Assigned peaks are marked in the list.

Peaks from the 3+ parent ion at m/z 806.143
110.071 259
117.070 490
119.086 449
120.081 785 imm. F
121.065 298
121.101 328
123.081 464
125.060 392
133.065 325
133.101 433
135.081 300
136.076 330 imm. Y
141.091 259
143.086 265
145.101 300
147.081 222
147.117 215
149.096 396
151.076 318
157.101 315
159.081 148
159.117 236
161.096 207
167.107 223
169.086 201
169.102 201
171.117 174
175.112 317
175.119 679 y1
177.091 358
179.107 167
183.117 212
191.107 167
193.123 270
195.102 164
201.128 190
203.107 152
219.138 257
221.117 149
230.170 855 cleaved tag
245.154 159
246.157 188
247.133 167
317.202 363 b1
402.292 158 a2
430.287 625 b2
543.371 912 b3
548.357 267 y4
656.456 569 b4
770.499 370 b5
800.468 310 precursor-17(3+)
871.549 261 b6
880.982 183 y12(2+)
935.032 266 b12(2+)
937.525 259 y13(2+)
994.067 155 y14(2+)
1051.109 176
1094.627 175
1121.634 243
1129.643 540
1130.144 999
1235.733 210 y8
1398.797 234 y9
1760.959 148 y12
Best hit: [+229.1629]-SLIINTFYSNK[+229.1629]EIFLR
Reliability: confident
Elemental formula: C108[13C]8H184N24[15N]2O29
Explained intensity: 39%
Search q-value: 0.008
Observed mass: 2415.407 Da
Order taken from the database: S9-E12, I13-L15

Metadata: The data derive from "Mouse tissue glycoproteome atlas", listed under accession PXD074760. organism=Mus musculus. Recorded for this sample: strain: C57BL/6N; material: small intestine; extract: glycopeptide enriched (ZIC-HILIC); sex: 5 male and 5 female mice plus pooled reference in one TMT set. The protease here was trypsin. The spectra come from Orbitrap Exploris 240, and fragmentation was by HCD.